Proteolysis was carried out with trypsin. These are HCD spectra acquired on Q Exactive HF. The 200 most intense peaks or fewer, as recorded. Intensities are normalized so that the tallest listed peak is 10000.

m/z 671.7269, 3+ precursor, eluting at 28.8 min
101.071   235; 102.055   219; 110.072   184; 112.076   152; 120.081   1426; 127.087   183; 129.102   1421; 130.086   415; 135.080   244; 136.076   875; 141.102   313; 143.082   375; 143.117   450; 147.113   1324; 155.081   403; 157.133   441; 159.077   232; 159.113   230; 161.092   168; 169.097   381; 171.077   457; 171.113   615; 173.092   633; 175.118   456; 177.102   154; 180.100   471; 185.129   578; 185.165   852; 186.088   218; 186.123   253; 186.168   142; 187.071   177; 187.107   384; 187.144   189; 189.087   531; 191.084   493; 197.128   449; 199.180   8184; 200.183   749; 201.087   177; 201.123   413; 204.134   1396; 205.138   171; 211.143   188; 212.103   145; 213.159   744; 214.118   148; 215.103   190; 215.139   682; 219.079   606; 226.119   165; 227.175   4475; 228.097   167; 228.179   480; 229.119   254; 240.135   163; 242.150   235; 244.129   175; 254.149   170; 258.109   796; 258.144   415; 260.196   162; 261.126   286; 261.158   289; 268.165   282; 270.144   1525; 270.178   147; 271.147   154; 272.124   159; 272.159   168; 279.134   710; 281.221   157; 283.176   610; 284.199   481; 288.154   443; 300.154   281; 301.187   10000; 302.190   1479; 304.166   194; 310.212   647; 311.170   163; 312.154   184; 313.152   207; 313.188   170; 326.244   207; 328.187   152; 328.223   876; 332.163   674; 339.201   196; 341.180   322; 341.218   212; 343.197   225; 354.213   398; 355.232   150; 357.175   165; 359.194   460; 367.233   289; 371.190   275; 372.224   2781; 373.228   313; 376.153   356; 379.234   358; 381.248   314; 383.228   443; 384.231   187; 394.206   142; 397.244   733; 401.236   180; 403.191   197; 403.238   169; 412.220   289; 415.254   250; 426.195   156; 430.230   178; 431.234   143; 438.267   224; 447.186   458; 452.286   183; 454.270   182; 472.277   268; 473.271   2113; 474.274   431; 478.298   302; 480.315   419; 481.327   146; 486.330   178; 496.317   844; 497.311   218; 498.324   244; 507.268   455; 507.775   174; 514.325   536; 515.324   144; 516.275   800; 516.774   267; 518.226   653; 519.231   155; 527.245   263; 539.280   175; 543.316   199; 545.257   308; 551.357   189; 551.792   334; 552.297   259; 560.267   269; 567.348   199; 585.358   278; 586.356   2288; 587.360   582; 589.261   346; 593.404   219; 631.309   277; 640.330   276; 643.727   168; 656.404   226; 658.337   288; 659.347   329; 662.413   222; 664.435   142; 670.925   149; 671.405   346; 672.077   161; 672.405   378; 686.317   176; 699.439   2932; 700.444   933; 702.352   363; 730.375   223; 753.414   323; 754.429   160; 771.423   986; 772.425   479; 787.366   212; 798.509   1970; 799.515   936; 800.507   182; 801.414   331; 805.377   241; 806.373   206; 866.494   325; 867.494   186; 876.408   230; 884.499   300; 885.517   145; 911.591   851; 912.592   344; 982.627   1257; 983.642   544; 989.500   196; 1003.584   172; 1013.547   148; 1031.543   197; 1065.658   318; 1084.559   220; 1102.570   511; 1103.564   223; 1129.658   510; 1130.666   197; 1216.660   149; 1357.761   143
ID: IITSVAADIM[+15.9949]ALVLLTAPGK [almost certain, 99%]
Modified residues: oxidation on M10
Elemental formula: C91H161N21O27S
Precursor mass error: -0.1 ppm
Cleavages seen: 18 of 19
Measured neutral mass: 2012.159 Da
Order taken from the database: none
Fragment ions:
m/z 127.087: PG-CO internal
m/z 129.102: y1-H2O
m/z 130.086: y1-NH3
m/z 141.102: AP-CO internal
m/z 143.082: AA internal
m/z 143.117: VA-CO internal
m/z 147.113: y1
m/z 155.081: PG internal
m/z 157.133: AL-CO internal
m/z 159.077: AD-CO internal
m/z 161.092: TS-CO internal
m/z 169.097: AP internal
m/z 171.077: TS-H2O internal
m/z 171.113: VA internal
m/z 173.092: TA internal
m/z 185.129: AL internal
m/z 185.165: LV-CO internal
m/z 186.123: y2-H2O
m/z 186.168: LV-CO internal isotope
m/z 187.071: AD internal
m/z 187.107: y2-NH3
m/z 187.144: IT-CO internal
m/z 189.087: TS internal
m/z 191.084: M[+15.9949]A-CO internal
m/z 197.128: IT-H2O internal
m/z 199.180: a2
m/z 200.183: a2 isotope
m/z 201.123: DI-CO internal
m/z 204.134: y2
m/z 205.138: y2 isotope
m/z 213.159: LV internal
m/z 215.139: IT internal
m/z 219.079: M[+15.9949]A internal
m/z 226.119: APG internal
m/z 227.175: b2
m/z 228.179: b2 isotope
m/z 229.119: DI internal
m/z 240.135: SVA-H2O internal
m/z 242.150: VAA internal
m/z 258.109: AAD internal
m/z 258.144: SVA internal
m/z 261.126: IM[+15.9949] internal
m/z 270.144: TAP internal
m/z 271.147: TAP internal isotope
m/z 283.176: y3-H2O
m/z 284.199: ALV internal
m/z 288.154: TSV internal
m/z 300.154: ADI internal
m/z 301.187: y3
m/z 302.190: y3 isotope
m/z 310.212: b3-H2O
m/z 326.244: LVL internal
m/z 328.223: b3
m/z 332.163: IM[+15.9949]A internal
m/z 341.218: y7-H2O++
m/z 354.213: y4-H2O
m/z 357.175: VAAD internal
m/z 359.194: TSVA internal
m/z 371.190: AADI internal
m/z 372.224: y4
m/z 373.228: y4 isotope
m/z 376.153: DIM[+15.9949] internal
m/z 383.228: LTAP internal
m/z 384.231: LTAP internal isotope
m/z 397.244: b4-H2O
m/z 401.236: ITSV internal
m/z 415.254: b4
m/z 431.234: M[+15.9949]ALV internal
m/z 473.271: y5
m/z 474.274: y5 isotope
m/z 486.330: a5
m/z 496.317: b5-H2O
m/z 514.325: b5
m/z 515.324: b5 isotope
m/z 567.348: b6-H2O
m/z 585.358: b6
m/z 586.356: y6
m/z 587.360: y6 isotope
m/z 699.439: y7
m/z 700.444: y7 isotope
m/z 753.414: b8-H2O
m/z 771.423: b8
m/z 772.425: b8 isotope
m/z 798.509: y8
m/z 799.515: y8 isotope
m/z 866.494: b9-H2O
m/z 867.494: b9-H2O isotope
m/z 884.499: b9
m/z 911.591: y9
m/z 912.592: y9 isotope
m/z 982.627: y10
m/z 1031.543: b10
m/z 1065.658: y11-CH4SO
m/z 1102.570: b11
m/z 1103.564: b11 isotope
m/z 1129.658: y11
m/z 1130.666: y11 isotope
m/z 1357.761: y13